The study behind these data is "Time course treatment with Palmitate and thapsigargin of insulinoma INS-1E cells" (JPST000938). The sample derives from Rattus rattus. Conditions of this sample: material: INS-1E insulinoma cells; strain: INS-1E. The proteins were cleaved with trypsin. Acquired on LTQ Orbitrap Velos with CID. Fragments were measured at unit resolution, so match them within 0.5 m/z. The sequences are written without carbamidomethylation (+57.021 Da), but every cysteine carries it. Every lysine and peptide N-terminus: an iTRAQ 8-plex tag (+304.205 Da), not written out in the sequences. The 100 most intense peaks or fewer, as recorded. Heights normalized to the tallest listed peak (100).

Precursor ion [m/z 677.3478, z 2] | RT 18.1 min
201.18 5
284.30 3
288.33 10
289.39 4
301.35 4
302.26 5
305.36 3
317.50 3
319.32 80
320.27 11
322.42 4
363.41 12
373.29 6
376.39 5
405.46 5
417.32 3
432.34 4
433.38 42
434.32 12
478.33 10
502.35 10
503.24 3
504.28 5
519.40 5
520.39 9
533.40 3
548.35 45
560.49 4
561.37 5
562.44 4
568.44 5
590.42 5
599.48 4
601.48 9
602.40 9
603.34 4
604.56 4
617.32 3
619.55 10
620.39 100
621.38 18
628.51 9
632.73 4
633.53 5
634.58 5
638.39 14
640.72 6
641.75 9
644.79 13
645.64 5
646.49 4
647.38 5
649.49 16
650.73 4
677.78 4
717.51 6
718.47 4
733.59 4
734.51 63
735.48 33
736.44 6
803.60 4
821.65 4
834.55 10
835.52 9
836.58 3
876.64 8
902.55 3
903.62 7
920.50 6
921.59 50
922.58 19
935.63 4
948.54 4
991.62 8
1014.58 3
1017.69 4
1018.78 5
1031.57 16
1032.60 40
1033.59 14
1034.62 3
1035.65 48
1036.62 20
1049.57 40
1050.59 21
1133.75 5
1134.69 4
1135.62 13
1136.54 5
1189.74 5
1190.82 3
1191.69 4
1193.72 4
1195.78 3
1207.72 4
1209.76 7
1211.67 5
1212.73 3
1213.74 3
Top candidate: QSVDSVDSGR
Match confidence: almost certain
Intensity explained: 50%; Bonds covered: 7 of 9; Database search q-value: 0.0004; Protein: Elongin-A (Eloa, Q63187); Residues the ladder does not order: S8-R10
Peaks accounted for: 319.32: y3, 434.32: y4, 533.40: y5, 620.39: y6, 735.48: y7, 834.55: y8, 921.59: y9, 433.38: b1, 520.39: b2, 619.55: b3, 734.51: b4, 821.65: b5, 1035.65: b7, 301.35: y3-H2O, 417.32: y4-NH3, 502.35: b2-H2O, 601.48: b3-H2O, 803.60: b5-H2O, 902.55: b6-H2O, 1017.69: b7-H2O, 405.46: a1, 503.24: b2-H2O 13C, 621.38: y6 13C, 736.44: y7 13C, 922.58: y9 13C, 1036.62: b7 13C